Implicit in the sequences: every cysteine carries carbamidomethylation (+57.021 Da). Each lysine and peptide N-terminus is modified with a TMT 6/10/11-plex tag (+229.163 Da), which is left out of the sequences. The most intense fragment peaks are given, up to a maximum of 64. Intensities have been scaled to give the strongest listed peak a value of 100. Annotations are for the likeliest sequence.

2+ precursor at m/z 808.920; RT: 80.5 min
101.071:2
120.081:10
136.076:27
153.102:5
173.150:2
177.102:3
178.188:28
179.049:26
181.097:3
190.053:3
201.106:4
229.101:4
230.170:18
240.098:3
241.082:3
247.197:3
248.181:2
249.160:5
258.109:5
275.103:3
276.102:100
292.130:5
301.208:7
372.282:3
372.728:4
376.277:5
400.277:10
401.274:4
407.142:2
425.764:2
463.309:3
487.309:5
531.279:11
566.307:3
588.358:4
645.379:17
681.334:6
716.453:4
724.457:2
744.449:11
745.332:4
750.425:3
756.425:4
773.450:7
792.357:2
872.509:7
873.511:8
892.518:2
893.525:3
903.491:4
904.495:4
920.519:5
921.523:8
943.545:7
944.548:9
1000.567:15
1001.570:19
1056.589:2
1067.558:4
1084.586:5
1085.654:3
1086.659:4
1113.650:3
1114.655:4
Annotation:
mz,ion
101.071,immonium Q
179.049,y(1)
201.106,PM-CO internal
229.101,PM internal
230.170,intact tag
276.102,y(2)
301.208,b(1)
372.282,a(2)
400.277,b(2)
407.142,y(3)
487.309,b(3)
588.358,b(4)
645.379,b(5)
716.453,a(6)
744.449,b(6)
745.332,y(7)
872.509,b(7)
873.511,b(7) iso1
943.545,b(8)
1000.567,b(9)
1001.570,b(9) iso1
1085.654,a(10)
1113.650,b(10)
1114.655,b(10) iso1
Top candidate: AVSTGVQAGIPMPC (prob. 0.99)
Modified residues: only the fixed ones
Monoisotopic mass: 1615.8265 Da
Cleavages seen: 13 of 13
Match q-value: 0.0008
Measured neutral mass: 1615.825 Da
Specificity: one end was not made by the enzyme
Order not fixed by the main ion series: none

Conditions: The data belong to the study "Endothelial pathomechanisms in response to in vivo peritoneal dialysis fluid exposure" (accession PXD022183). Taxon: Homo sapiens. The digesting enzyme was trypsin. The instrument in this experiment was Q Exactive; ions were fragmented by HCD.